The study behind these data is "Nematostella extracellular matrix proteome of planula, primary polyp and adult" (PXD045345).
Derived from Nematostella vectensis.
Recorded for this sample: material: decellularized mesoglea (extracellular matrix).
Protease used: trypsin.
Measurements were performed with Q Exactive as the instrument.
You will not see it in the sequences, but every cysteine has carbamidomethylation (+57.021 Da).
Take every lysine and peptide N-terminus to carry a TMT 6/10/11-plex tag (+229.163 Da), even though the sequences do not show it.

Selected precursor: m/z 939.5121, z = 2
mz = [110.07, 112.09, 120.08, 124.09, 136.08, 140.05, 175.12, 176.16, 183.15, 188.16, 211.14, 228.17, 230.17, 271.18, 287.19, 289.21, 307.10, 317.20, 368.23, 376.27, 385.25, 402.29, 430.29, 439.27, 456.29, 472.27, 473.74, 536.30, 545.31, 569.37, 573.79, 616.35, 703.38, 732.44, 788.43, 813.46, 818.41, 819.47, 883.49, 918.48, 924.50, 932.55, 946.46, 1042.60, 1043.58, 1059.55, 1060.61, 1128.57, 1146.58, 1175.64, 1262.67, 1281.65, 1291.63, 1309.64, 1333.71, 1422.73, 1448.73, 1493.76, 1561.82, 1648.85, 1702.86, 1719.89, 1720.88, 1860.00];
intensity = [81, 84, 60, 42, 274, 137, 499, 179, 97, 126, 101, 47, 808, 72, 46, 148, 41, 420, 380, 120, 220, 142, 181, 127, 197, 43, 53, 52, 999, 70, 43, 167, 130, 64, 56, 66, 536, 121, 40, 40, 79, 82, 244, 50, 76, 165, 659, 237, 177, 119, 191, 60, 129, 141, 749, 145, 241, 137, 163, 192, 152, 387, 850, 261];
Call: SLDASDQLSYIAPLR [0.99]
Modified residues: only the fixed ones
Formula: C80[13C]4H137N20[15N]O27
Error: -0.0 ppm
Share of listed intensity explained: 75%
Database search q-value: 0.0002
Source protein: TOG domain-containing protein (NEMVEDRAFT_v1g168356, A7SAH1)
Residues: 878-892
Precursor neutral mass: 1877.010 Da
Residues the ladder does not order: P13-L14
Peaks accounted for: 175.12 y1 +R; 385.25 y3 +PL; 456.29 y4 +A; 569.37 y5 +I; 732.44 y6 +Y; 819.47 y7 +S; 932.55 y8 +L; 1060.61 y9 +Q; 1175.64 y10 +D; 1262.67 y11 +S; 1333.71 y12 +A; 1448.73 y13 +D; 1561.82 y14 +L; 317.20 b1 +S; 430.29 b2 +L; 545.31 b3 +D; 616.35 b4 +A; 703.38 b5 +S; 818.41 b6 +D; 946.46 b7 +Q; 1059.55 b8 +L; 1146.58 b9 +S; 1309.64 b10 +Y; 1422.73 b11 +I; 1493.76 b12 +A; 271.18 y2-NH3; 368.23 y3-NH3; 439.27 y4-NH3; 1042.60 y9-H2O; 1043.58 y9-NH3; 1128.57 b9-H2O; 1291.63 b10-H2O; 289.21 a1; 402.29 a2; 918.48 a7; 1281.65 a10; 183.15 int(PL-CO); 211.14 int(PL); 112.09 imm(R-NH3); 136.08 imm(Y); 230.17 cleaved tag